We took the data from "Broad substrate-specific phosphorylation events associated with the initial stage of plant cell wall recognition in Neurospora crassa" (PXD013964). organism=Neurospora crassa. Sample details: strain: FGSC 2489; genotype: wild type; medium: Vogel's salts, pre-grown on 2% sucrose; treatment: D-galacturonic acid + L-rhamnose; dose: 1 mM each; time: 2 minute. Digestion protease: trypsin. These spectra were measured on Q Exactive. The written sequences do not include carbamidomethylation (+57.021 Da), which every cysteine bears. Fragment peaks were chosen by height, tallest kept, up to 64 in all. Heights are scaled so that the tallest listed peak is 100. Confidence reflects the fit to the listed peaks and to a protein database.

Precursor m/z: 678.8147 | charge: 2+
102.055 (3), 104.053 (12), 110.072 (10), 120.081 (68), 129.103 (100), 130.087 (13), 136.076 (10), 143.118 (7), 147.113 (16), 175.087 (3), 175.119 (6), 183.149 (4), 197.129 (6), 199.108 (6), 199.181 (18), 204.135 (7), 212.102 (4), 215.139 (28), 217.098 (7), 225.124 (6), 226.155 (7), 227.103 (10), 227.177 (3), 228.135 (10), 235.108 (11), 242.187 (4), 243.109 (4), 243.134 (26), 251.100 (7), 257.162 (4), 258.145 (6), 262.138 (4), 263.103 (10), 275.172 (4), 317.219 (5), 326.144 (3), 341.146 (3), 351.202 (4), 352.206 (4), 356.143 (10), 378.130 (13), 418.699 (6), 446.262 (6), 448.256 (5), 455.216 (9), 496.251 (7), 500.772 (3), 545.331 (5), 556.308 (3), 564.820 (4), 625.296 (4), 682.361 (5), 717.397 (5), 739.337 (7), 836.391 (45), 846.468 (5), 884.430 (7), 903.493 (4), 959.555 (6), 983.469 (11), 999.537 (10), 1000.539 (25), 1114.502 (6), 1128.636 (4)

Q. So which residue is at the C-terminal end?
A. Arginine, i.e. R.

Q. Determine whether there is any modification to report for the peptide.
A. No modification to report.

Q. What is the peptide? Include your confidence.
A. ELMFPNETGYR - 0.99

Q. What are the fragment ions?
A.
ion	m/z
a1	102.055
imm(M)	104.053
imm(F)	120.081
imm(Y)	136.076
y1	175.119
a2	215.139
b2-H2O	225.124
b2	243.134
internal-PNE	341.146
y7^2	418.699
y4	496.251
y5	625.296
y6	739.337
y7	836.391
y9	1114.502

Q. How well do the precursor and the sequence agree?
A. The expected m/z is 678.8163, making the error -2.3 ppm.

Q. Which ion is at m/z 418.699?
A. The peak at m/z 418.699 is the ion y7^2, which here means the last 7 residues (PNETGYR), charge 2+.

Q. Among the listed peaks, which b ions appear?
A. b2.

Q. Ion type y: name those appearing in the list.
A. y1, y4, y5, y6, y7 and y9.